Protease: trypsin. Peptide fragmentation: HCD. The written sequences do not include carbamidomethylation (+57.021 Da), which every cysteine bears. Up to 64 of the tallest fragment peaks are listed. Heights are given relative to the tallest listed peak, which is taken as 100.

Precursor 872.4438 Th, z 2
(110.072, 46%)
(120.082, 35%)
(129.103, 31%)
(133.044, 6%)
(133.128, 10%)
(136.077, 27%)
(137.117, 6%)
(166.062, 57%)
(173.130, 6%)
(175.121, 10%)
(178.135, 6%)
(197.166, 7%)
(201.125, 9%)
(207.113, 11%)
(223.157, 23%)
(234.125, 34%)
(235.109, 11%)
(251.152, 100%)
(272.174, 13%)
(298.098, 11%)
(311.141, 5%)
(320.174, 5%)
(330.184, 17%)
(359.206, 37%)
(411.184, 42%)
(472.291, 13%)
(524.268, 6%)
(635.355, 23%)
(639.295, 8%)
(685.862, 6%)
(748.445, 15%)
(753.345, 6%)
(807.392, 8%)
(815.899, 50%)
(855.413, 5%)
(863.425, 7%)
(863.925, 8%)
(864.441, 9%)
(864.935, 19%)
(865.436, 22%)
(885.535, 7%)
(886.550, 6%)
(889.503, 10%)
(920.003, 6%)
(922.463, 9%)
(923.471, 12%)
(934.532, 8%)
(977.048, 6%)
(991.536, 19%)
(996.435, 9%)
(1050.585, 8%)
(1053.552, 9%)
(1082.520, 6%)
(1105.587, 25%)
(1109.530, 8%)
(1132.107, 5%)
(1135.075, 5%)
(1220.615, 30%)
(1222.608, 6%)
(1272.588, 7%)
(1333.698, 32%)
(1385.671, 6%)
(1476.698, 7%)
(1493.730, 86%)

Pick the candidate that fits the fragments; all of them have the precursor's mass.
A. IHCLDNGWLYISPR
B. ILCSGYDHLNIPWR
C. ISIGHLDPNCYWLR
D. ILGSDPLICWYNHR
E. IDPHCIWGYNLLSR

Candidate A: IHCLDNGWLYISPR. Series b and y, matched ions: 21 for A, 2 for B, 3 for C, 2 for D and 2 for E.

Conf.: 99%
Fragment ions:
- Imm-H, 110.072
- Imm-C(cam), 133.044
- Imm-Y, 136.077
- int(IS-CO), 173.130
- y1, 175.121
- int(IS), 201.125
- a2, 223.157
- b2, 251.152
- y2, 272.174
- int(HC), 298.098
- y3, 359.206
- b3, 411.184
- y4, 472.291
- b4, 524.268
- y5, 635.355
- b5, 639.295
- y6, 748.445
- b6, 753.345
- y13-NH3++, 807.392
- y13++, 815.899
- precursor-NH3++, 863.925
- y8, 991.536
- b8, 996.435
- y9, 1105.587
- b9, 1109.530
- y10, 1220.615
- b10, 1272.588
- y11, 1333.698
- b11, 1385.671
- y12-NH3, 1476.698
- y12, 1493.730